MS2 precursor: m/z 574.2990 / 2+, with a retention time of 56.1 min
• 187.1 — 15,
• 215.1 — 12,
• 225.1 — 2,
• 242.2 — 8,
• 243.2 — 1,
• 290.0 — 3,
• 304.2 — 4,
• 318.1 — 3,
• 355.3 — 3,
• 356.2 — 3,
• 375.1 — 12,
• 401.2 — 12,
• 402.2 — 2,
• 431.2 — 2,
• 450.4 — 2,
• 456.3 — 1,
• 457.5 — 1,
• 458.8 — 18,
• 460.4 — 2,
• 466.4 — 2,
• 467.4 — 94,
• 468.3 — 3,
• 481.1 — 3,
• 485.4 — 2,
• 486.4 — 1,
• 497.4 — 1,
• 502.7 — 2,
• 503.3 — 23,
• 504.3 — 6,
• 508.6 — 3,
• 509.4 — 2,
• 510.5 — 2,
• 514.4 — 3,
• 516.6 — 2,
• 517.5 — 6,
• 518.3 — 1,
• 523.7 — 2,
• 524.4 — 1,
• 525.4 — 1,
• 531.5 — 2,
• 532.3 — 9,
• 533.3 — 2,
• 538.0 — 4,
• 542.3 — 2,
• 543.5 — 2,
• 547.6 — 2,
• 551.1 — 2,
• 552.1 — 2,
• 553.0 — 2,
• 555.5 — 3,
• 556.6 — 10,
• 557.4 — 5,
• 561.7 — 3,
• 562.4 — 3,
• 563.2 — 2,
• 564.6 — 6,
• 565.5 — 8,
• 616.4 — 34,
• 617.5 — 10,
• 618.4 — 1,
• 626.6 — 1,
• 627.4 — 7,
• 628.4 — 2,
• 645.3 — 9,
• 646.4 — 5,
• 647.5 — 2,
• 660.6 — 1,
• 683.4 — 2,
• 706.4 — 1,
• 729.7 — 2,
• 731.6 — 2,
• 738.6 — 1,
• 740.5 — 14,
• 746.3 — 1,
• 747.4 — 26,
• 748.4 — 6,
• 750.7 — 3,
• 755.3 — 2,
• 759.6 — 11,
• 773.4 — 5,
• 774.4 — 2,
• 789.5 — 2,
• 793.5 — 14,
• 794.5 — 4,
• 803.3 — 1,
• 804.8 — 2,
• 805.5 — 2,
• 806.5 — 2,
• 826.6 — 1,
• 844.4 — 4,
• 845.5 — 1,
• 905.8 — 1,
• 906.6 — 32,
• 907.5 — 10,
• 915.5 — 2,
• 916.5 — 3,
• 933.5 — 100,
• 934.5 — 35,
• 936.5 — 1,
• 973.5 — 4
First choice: TIWMLQAER
Match confidence: high, 99%
Alternative assignments: nothing close
Molecular formula: C51H82N14O14S
Monoisotopic mass: 1146.5856 Da
Precursor mass error: -1.8 ppm
Cleavages seen: 7 of 8
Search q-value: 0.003
Observed mass: 1146.583 Da
Order not shown by the fragments: T1-I2
Matched peaks:
- 187.1: a2
- 215.1: b2
- 304.2: y2
- 375.1: y3
- 401.2: b3
- 402.2: b3 iso1
- 467.4: y7++
- 485.4: y4-H2O
- 503.3: y4
- 532.3: b4
- 533.3: b4 iso1
- 616.4: y5
- 617.5: y5 iso1
- 627.4: b5-H2O
- 628.4: b5-H2O iso1
- 645.3: b5
- 646.4: b5 iso1
- 747.4: y6
- 748.4: y6 iso1
- 773.4: b6
- 774.4: b6 iso1
- 844.4: b7
- 845.5: b7 iso1
- 915.5: y7-H2O
- 916.5: y7-NH3
- 933.5: y7
- 934.5: y7 iso1
- 973.5: b8

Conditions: Peptides were produced with trypsin as the protease. The spectra come from LTQ Orbitrap Velos, and fragmentation was by CID. Fragment tolerance: 0.5 m/z.